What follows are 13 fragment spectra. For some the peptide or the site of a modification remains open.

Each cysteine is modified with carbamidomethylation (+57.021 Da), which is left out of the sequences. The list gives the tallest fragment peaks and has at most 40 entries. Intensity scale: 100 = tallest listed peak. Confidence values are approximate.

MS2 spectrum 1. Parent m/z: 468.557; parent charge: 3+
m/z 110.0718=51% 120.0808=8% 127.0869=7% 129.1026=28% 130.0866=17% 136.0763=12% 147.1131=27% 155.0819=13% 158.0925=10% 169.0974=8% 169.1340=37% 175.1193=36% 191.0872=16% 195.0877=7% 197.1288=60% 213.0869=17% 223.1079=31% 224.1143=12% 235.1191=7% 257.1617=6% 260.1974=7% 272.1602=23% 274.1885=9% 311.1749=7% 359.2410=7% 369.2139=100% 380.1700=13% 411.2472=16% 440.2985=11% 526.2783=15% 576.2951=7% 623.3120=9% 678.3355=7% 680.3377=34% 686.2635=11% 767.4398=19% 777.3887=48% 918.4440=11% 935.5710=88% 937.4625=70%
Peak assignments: nothing assigned
Proposed sequence: unassigned

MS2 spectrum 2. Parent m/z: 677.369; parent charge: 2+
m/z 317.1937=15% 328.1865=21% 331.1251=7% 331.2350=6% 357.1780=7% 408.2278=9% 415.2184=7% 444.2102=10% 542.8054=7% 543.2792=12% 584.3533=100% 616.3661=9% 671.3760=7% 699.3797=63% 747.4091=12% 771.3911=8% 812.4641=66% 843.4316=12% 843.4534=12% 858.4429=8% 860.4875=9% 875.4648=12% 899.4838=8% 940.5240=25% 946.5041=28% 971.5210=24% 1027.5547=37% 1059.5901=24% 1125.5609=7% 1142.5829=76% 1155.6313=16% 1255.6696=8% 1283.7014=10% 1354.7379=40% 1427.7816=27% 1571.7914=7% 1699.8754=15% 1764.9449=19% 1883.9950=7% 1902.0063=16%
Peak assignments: nothing assigned
Proposed sequence: unassigned

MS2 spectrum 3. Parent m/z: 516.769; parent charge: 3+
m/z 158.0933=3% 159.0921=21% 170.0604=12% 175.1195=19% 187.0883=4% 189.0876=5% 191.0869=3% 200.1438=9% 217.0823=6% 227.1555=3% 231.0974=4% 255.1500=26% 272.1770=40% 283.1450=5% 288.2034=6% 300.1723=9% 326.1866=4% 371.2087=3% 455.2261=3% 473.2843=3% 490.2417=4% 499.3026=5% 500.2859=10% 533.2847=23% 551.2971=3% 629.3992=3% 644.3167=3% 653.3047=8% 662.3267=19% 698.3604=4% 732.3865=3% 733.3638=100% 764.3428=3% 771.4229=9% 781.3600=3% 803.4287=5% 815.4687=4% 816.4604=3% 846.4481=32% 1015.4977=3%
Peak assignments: nothing assigned
Proposed sequence: not identified

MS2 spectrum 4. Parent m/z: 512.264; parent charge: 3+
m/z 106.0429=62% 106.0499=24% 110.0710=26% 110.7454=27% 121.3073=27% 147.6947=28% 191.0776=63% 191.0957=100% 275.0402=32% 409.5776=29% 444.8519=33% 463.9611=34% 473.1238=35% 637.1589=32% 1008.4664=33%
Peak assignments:
1008.4664 → y_10
Proposed sequence: EKIGVGALGEM(ox)MAGR
Certainty: 0.20
Other contenders: EKIGVGALGEMM(ox)AGR (0.15)
The site of the modification is ambiguous.

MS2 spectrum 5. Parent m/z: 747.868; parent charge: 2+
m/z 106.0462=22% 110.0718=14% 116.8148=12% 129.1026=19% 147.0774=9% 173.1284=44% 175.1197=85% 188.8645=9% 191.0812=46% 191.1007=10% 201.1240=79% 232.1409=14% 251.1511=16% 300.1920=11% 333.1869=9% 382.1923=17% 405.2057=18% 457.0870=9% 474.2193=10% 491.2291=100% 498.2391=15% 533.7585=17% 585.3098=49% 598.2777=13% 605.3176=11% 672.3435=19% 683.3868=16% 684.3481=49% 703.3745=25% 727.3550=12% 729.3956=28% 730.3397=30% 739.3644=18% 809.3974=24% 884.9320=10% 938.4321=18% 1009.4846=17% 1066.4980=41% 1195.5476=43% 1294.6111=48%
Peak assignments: nothing assigned
Proposed sequence: unknown

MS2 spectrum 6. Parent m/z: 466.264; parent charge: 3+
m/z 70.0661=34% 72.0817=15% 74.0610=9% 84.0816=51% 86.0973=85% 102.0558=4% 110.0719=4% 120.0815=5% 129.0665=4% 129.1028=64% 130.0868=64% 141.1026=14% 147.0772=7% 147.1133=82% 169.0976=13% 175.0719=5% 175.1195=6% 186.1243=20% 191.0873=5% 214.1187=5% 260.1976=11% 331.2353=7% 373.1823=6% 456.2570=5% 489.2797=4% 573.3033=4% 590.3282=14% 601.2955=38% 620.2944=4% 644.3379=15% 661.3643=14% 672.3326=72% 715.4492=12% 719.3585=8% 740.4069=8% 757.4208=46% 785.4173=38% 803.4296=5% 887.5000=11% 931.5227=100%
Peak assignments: nothing assigned
Proposed sequence: not identified

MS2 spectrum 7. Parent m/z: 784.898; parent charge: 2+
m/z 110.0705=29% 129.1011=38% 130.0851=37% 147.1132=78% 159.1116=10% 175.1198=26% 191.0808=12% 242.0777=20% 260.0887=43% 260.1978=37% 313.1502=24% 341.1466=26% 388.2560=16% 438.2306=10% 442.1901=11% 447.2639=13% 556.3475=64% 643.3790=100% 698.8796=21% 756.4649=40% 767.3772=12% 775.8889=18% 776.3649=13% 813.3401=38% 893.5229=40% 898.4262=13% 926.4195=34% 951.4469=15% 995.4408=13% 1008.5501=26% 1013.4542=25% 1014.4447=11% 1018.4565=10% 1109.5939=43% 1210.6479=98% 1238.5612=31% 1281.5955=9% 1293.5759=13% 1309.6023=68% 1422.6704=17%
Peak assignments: nothing assigned
Proposed sequence: no confident match

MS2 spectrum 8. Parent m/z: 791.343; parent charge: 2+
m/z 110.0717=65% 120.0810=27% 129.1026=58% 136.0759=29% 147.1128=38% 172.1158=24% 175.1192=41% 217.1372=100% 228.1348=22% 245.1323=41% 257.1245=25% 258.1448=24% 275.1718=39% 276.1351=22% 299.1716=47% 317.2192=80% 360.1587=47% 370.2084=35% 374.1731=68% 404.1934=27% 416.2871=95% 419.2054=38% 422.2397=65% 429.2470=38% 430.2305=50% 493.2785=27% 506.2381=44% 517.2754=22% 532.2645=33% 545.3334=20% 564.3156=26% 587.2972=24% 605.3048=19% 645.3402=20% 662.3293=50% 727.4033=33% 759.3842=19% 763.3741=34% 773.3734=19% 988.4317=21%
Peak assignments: nothing assigned
Proposed sequence: no confident match

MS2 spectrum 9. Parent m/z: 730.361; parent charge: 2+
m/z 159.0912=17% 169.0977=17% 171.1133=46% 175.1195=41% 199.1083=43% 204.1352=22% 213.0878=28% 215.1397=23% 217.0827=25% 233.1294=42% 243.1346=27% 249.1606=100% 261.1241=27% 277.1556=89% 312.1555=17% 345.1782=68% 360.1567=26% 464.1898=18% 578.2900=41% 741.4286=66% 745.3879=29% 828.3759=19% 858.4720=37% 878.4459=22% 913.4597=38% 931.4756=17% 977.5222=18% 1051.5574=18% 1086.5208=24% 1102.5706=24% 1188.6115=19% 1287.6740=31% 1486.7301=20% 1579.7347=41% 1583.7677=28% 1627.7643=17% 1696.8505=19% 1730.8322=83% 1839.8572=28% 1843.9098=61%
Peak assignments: nothing assigned
Proposed sequence: no peptide assigned

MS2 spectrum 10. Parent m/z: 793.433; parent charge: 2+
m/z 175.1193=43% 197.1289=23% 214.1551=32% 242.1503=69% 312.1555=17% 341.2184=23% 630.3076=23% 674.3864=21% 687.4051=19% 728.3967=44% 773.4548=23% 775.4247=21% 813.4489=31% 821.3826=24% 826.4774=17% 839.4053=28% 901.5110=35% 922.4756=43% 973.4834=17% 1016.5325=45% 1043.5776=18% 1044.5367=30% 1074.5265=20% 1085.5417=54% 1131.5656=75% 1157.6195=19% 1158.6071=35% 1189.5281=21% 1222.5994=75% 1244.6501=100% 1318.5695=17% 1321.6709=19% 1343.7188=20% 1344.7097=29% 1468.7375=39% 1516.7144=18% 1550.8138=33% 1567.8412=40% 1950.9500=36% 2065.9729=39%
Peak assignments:
175.1193 → y_1 +R
674.3864 → y_6
773.4548 → y_7 +V
901.5110 → y_9 +GA
1016.5325 → y_10 +D
1131.5656 → y_11 +D
1244.6501 → y_12 +L
1343.7188 → y_13 +V
242.1503 → b_3 +GAL
341.2184 → b_4 +V
826.4774 → y_8-18
214.1551 → a_3
Proposed sequence: GALVLDDGAVTAVVER as its M+1 isotope
Certainty: 0.90
Other contenders: none in contention
Cleavages seen: 8 of 15

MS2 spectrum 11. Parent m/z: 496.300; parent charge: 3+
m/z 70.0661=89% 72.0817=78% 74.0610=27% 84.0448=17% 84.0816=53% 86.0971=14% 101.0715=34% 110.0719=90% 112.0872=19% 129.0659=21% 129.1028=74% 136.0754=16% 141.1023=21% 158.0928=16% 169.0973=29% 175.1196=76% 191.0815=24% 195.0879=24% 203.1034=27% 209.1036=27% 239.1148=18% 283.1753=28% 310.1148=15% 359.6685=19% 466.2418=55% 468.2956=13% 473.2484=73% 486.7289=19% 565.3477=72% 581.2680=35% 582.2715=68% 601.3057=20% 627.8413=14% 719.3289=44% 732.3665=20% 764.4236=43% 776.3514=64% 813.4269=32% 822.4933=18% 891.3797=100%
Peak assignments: nothing assigned
Proposed sequence: no confident match

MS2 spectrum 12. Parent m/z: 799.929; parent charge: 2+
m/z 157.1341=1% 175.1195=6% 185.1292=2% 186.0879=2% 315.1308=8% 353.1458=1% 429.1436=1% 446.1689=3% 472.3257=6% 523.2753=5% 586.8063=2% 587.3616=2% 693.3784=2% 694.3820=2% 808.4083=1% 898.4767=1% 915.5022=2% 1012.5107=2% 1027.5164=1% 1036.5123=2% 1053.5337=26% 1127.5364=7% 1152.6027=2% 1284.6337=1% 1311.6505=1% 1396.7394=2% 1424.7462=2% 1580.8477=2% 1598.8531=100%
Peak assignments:
175.1195 → y_1 +R
472.3257 → y_4 +LAL
915.5022 → y_8
586.8063 → y_10^2 +QE
185.1292 → b_2 +AL
1012.5107 → b_9
1127.5364 → b_10 +D
1311.6505 → b_12 +LA
1424.7462 → b_13 +L
898.4767 → y_8-17
1027.5164 → y_9-17
1284.6337 → y_11-17
157.1341 → a_2
1396.7394 → a_13
1598.8531 → parent
Proposed sequence: ALLEQEGRDDLALR
Certainty: 0.99
Other contenders: none in contention
Cleavages seen: 7 of 13; From protein: Iron-sulfur cluster insertion protein ErpA (erpA, A0ABY3Z8F4)

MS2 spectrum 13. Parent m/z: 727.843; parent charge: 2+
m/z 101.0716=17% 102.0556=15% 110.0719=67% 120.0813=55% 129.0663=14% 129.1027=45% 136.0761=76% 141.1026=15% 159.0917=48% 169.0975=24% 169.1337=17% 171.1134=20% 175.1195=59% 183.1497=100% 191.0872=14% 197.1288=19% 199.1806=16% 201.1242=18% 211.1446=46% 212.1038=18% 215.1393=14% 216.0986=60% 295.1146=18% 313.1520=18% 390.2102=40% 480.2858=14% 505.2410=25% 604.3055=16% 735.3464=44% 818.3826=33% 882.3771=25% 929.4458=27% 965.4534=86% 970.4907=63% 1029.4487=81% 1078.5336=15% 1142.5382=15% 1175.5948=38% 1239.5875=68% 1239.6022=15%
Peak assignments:
175.1195 → y_1 +R
390.2102 → y_4 +SGA
505.2410 → y_5 +D
604.3055 → y_6 +V
735.3464 → y_7 +M
882.3771 → y_8 +M(ox)
1029.4487 → y_9 +F
1142.5382 → y_10 +I
1239.5875 → y_11 +P
216.0986 → b_2 +TN
313.1520 → b_3 +P
818.3826 → y_8-64
965.4534 → y_9-64
1078.5336 → y_10-64
1175.5948 → y_11-64
120.0813 → imm(F)
Proposed sequence: TNPIFM(ox)MVDSGAR
Certainty: 0.98
Other contenders: none in contention
Cleavages seen: 9 of 12; From protein: DNA-directed RNA polymerase subunit beta' (rpoC, A0ABY3Z3N9)

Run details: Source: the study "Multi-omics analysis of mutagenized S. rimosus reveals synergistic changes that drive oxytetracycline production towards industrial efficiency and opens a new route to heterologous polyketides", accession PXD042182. The sample analysed here came from Streptomyces rimosus subsp. rimosus. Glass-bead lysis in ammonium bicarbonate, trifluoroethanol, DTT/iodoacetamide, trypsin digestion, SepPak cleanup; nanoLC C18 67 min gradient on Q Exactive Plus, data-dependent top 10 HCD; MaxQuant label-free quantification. Protease for the digest: trypsin. Where isotope peaks gave a fragment's charge, it was converted to its singly charged m/z.